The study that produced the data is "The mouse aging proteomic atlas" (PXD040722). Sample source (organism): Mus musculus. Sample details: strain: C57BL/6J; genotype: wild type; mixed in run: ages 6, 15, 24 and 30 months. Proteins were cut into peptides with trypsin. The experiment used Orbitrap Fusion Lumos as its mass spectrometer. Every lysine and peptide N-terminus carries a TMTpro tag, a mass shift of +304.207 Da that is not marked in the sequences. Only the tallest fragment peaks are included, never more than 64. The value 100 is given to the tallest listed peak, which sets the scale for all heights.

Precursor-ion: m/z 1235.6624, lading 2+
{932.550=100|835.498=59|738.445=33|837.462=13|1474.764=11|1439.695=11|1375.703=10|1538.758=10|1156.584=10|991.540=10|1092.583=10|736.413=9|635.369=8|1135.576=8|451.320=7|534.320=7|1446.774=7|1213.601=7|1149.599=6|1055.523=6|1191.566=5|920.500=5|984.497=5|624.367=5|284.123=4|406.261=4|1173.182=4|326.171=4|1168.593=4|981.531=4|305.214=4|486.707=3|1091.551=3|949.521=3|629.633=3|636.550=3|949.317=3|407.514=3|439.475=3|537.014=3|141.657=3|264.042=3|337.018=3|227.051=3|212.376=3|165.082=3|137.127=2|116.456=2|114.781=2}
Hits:
* TQTTTM[+15.9949]ATGPEVPPPW[+3.9949]K	very likely
Elemental formula: C97[13C]14H178N22[15N]4O34S
Theoretical neutral mass: 2469.3071 Da
Precursor mass error: +1.3 ppm
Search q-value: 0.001
Protein: Titin (Ttn, A2ASS6)
Order taken from the database: A7-T8, P10-E11, P15-W16
Peak labels: 451.320 y(1), 738.445 y(3), 835.498 y(4), 932.550 y(5), 406.261 b(1), 534.320 b(2), 635.369 b(3), 736.413 b(4), 837.462 b(5), 984.497 b(6), 1156.584 b(8), 1213.601 b(9), 1439.695 b(11), 1538.758 b(12), 624.367 y(2)-NH3, 920.500 b(6)-CH4SO, 991.540 b(7)-CH4SO, 1092.583 b(8)-CH4SO, 1149.599 b(9)-CH4SO, 1375.703 b(11)-CH4SO, 1474.764 b(12)-CH4SO, 284.123 int(GPE), 326.171 int(PEV), 305.214 cleaved tag